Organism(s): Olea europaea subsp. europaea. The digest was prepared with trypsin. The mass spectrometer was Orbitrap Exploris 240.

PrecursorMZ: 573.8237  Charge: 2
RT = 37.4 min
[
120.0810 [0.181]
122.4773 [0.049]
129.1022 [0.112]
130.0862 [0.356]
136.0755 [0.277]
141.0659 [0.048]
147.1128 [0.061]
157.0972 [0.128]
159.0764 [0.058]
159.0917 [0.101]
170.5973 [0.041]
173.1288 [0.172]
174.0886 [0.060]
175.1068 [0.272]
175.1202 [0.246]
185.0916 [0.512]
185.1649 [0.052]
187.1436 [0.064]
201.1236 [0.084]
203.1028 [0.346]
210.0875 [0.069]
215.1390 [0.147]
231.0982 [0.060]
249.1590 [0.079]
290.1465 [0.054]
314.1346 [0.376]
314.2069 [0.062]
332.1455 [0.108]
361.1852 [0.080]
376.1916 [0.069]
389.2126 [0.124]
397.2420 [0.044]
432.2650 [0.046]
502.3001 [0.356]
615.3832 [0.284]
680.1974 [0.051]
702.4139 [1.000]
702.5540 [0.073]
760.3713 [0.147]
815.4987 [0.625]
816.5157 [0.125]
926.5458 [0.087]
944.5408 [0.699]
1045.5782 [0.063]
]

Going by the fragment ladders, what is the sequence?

Precursor record: m/z 573.8237 | charge 2+ | neutral mass 1145.633 Da.

y-ion series, C-terminus onward, starting at 19.018 (water plus a proton):
y1 175.1202: +156.1024 = R
y2 290.1465: +115.0263 = D
y3 389.2126: +99.0661 = V
y4 502.3001: +113.0875 = L/I
y5 615.3832: +113.0831 = L/I
y6 702.4139: +87.0307 = S
y7 815.4987: +113.0848 = L/I
y8 944.5408: +129.0421 = E
Whole peptide (MH+) minus the last y ion: 202.10 = tentatively T + T

From the N-terminus, the b series, with one proton (1.007) as its origin:
b2 203.1028: +202.0955 = a gap, perhaps A + M, or T + T
b3 332.1455: +129.0427 = E

These steps get as far as <202.0955>ELSLLVDR, leaving the gaps open. Leu and Ile weigh the same, so both are written L.

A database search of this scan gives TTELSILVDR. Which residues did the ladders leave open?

- TT: calculated 202.095, observed 202.0955
The peptide's calculated mass is 1145.629 Da.

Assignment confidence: 99%
Matched peaks: internal LS-CO at 173.1288, a2 at 175.1068, y1 at 175.1202, b2-H2O at 185.0916, internal LS at 201.1236, b2 at 203.1028, internal TE at 231.0982, y2 at 290.1465, b3-H2O at 314.1346, internal LSI at 314.2069, b3 at 332.1455, y3 at 389.2126, y4 at 502.3001, y5 at 615.3832, y6 at 702.4139, y7 at 815.4987, y8 at 944.5408